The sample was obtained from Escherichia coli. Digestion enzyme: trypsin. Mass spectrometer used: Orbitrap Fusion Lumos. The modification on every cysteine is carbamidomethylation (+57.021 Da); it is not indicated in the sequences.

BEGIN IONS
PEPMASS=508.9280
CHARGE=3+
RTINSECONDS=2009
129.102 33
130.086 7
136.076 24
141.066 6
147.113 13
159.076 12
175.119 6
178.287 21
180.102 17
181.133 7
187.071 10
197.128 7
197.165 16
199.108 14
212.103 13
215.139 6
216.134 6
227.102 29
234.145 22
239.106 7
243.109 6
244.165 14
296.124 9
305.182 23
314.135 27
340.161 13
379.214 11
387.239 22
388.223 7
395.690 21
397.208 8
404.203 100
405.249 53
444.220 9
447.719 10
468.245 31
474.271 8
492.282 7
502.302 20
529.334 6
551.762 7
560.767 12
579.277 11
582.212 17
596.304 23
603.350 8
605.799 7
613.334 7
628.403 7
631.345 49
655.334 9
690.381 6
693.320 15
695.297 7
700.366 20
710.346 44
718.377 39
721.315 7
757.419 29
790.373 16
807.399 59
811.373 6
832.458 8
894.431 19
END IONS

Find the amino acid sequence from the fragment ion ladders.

Neutral precursor mass: 1523.762 Da, from m/z 508.9280 at charge 3+.

Reading the y ions from the C-terminus, with water plus a proton (19.018) as the start:
y1 147.113: +128.095 = K
y2 234.145: +87.032 = S
y3 305.182: +71.037 = A
y4 468.245: +163.063 = Y
y5 596.304: +128.059 = Q
y6 710.346: +114.042 = N
y7 807.399: +97.053 = P
y8 894.431: +87.032 = S
From the last y ion to the whole peptide (MH+): 630.34 = a gap (residues unknown)

The b ladder begins at 1.007 (a proton) and is read from the N-terminus:
b? 405.249: +404.242 = a gap (residues unknown)
b? 502.302: +97.053 = P
b? 631.345: +129.043 = E
b? 718.377: +87.032 = S

Sequence with mass gaps: [404.242 Da]PESPNQYASK.

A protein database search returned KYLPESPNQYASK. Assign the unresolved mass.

404.242: KYL, 404.242 by calculation
Calculated mass 1523.762 Da; observed 1523.762 Da.

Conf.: 99%
Labelled peaks:
| m/z | ion |
|---|---|
| 129.102 | y1-H2O+ |
| 130.086 | y1-NH3+ |
| 136.076 | immonium Y |
| 141.066 | int. AS-H2O |
| 147.113 | y1+ |
| 159.076 | int. AS |
| 199.108 | int. PE-CO |
| 212.103 | int. PN |
| 216.134 | y2-H2O+ |
| 227.102 | int. PE |
| 234.145 | y2+ |
| 243.109 | int. NQ |
| 296.124 | int. PES-H2O |
| 305.182 | y3+ |
| 314.135 | int. PES |
| 340.161 | int. PNQ |
| 387.239 | b3-H2O+ |
| 388.223 | b3-NH3+ |
| 395.690 | y7-NH3++ |
| 404.203 | y7++ |
| 405.249 | b3+ |
| 447.719 | y8++ |
| 468.245 | y4+ |
| 502.302 | b4+ |
| 551.762 | y10-H2O++ |
| 560.767 | y10++ |
| 579.277 | y5-NH3+ |
| 596.304 | y5+ |
| 603.350 | a5+ |
| 613.334 | b5-H2O+ |
| 631.345 | b5+ |
| 690.381 | a6+ |
| 693.320 | y6-NH3+ |
| 700.366 | b6-H2O+ |
| 710.346 | y6+ |
| 718.377 | b6+ |
| 790.373 | y7-NH3+ |
| 807.399 | y7+ |
| 894.431 | y8+ |